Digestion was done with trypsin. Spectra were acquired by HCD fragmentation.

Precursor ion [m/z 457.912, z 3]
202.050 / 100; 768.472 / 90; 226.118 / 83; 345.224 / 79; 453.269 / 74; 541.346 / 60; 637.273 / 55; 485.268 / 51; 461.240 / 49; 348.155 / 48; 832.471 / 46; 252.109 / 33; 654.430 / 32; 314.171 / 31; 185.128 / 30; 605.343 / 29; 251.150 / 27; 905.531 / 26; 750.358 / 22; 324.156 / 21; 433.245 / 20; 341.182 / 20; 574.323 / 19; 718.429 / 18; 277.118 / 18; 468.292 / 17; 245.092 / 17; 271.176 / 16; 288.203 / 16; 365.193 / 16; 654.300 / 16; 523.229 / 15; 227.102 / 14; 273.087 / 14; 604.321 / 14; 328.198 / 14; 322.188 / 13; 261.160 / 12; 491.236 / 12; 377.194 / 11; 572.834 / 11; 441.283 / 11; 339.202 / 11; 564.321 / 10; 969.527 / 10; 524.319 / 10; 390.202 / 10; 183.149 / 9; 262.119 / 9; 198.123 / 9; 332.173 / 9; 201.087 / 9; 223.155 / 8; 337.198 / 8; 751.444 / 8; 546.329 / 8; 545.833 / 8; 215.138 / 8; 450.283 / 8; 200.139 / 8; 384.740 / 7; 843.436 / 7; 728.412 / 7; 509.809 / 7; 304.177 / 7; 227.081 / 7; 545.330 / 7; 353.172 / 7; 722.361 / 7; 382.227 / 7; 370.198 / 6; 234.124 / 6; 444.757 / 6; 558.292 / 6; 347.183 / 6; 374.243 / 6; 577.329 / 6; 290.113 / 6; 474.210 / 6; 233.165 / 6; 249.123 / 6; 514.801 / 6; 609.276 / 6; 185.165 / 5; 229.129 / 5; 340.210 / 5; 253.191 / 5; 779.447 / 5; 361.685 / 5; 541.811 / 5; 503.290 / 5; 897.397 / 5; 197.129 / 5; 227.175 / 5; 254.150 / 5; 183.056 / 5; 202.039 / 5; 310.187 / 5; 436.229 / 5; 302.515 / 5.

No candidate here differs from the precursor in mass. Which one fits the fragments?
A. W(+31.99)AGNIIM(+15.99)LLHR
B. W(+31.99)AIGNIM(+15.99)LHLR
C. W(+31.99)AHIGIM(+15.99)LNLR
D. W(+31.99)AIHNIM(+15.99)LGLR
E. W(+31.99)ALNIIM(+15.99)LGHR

Select D (W(+31.99)AIHNIM(+15.99)LGLR).

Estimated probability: 90%
Assigned peaks: 768.472 is y7-CH4SO, 345.224 is y3, 453.269 is y8-CH4SO++, 541.346 is y5-CH4SO, 637.273 is b5-NH3, 485.268 is y8++, 832.471 is y7, 654.430 is y6-CH4SO, 605.343 is y5, 905.531 is y8-CH4SO, 750.358 is b6-NH3, 718.429 is y6, 271.176 is y2-NH3, 288.203 is y2, 365.193 is internal IHN, 654.300 is b5, 328.198 is y3-NH3, 322.188 is internal AIH, 441.283 is y4-NH3, 969.527 is y8, 262.119 is a2, 545.833 is y10-CH4SO++ isotope, 509.809 is y9-CH4SO++, 545.330 is y10-CH4SO++, 577.329 is y10++, 290.113 is b2, 541.811 is y9++, 897.397 is b7-NH3, 436.229 is internal AIHN